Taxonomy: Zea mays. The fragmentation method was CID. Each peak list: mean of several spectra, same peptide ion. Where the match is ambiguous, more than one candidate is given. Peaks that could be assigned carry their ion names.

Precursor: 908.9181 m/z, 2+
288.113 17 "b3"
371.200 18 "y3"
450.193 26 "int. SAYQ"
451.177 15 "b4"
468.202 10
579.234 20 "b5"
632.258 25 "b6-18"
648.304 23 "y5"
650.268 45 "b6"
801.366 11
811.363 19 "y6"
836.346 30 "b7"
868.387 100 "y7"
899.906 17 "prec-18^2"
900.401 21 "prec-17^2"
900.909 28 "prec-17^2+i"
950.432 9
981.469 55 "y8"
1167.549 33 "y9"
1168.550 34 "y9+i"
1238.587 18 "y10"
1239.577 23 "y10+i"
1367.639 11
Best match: ESAYQAWLGYYNSHK
Confidence: 99%
Other candidates: none
Mods: none
Elemental formula: C84H113N21O25
Calculated monoisotopic mass: 1815.8216 Da
Share of listed intensity explained: 93%